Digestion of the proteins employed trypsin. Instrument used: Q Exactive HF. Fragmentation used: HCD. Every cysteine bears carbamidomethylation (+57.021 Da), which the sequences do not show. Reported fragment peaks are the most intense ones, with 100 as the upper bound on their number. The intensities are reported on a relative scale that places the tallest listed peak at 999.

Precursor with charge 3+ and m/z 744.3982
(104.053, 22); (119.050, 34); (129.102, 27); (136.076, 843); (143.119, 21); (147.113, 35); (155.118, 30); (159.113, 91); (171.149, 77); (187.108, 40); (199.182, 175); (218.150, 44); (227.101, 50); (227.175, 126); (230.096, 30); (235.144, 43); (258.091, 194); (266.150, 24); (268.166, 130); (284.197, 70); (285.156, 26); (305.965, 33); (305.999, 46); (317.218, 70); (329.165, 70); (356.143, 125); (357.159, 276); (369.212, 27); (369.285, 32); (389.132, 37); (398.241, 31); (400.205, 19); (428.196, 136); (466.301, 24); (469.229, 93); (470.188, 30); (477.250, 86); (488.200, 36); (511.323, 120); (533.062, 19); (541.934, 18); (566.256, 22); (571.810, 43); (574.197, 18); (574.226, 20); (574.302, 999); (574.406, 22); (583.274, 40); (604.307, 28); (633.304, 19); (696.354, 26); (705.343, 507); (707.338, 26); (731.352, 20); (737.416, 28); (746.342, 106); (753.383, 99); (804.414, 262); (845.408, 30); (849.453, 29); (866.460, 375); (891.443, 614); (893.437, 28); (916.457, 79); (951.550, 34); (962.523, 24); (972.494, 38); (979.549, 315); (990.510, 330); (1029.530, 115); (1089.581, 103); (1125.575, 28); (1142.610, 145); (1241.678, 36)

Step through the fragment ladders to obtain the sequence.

The precursor sits at m/z 744.3982 with charge 3+, so the neutral mass is 2230.173 Da.

y series, C-terminal residue first, counted from water plus a proton (19.018):
y1 147.113: +128.095 = K
y2 218.150: +71.037 = A
y3 317.218: +99.068 = V
y4 477.250: +160.032 = C(+57.02)
y5 574.302: +97.052 = P
y6 705.343: +131.041 = M
y7 804.414: +99.071 = V
y8 891.443: +87.029 = S
y9 990.510: +99.067 = V
y10 1089.581: +99.071 = V
What remains between the final y ion and the whole peptide (MH+)? 1141.60 = unidentified residues

The b ions, taken from the N-terminus, build up from a proton (1.007):
b2 227.175: +226.168 = maybe L/I + L/I
b3 284.197: +57.022 = G
b5 511.323: +227.126 = a gap that may be A + R, or L/I + N, or Q + V (this step gives no order)
b7 737.416: +226.093 = a gap that may be E + P (this step gives no order)
b8 866.460: +129.044 = E
b9 979.549: +113.089 = L/I
b10 1142.610: +163.061 = Y
b11 1241.678: +99.068 = V

Sequence with mass gaps: [gap 226.168]G[gap 227.126][gap 226.093]ELYVVSVMPCVAK. I and L are not distinguished.

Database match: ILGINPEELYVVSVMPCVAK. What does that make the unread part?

226.168 Da is IL, whose residues add up to 226.168.
227.126 Da is IN, whose residues add up to 227.127.
226.093 Da is PE, whose residues add up to 226.095.
The whole peptide comes to 2230.174 Da, against 2230.173 measured.

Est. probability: 99%
Assignments: {"147.113": "y1", "218.150": "y2", "317.218": "y3", "159.113": "y3 2+", "477.250": "y4", "574.302": "y5", "705.343": "y6", "804.414": "y7", "891.443": "y8", "990.510": "y9", "1089.581": "y10", "227.175": "b2", "284.197": "b3", "511.323": "b5", "737.416": "b7", "866.460": "b8", "979.549": "b9", "1142.610": "b10", "1241.678": "b11", "129.102": "y1-H2O", "972.494": "y9-H2O", "962.523": "b9-NH3", "1125.575": "b10-NH3", "199.182": "a2", "951.550": "a9", "187.108": "int VS", "227.101": "int PE", "230.096": "int PC-CO", "258.091": "int PC", "285.156": "int GIN", "356.143": "int PEE", "357.159": "int PCV", "389.132": "int MPC", "398.241": "int LGIN", "428.196": "int PCVA", "469.229": "int PEEL", "470.188": "int NPEE", "488.200": "int VMPC", "104.053": "immonium M", "136.076": "immonium Y"}